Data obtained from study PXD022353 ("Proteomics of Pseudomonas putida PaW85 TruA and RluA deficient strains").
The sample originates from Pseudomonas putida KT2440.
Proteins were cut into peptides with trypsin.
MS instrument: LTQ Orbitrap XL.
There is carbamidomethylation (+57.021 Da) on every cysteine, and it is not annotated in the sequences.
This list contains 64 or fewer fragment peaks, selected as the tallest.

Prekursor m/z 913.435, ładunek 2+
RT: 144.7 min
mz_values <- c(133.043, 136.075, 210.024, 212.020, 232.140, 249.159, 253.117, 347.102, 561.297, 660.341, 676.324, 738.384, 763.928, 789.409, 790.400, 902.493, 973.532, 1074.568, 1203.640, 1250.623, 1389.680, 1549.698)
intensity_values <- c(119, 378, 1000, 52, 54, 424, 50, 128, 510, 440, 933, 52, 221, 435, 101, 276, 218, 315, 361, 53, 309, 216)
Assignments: 676.324 = y6; 561.297 = y5; 789.409 = y7; 249.159 = a2; 136.075 = Y immonium; 1074.568 = y10; 1389.680 = y13; 902.493 = y8; 973.532 = y9; 1549.698 = y14; 347.102 = internal CGE; 133.043 = C(cam) immonium; 232.140 = y2
Best match: YICGEETALIN[+0.9840]SLEGR
Est. probability: 99%
Chemical formula: C77H124N20O29S | Theoretical neutral mass: 1824.8564 Da | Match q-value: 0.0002 | Protein: NADH-quinone oxidoreductase subunit F (nuoF, Q88FH3) | Organism: Pseudomonas putida | Observed mass: 1824.855 Da | Residues the ladder does not order: Y1-I2, G4-E6, S12-E14, G15-R16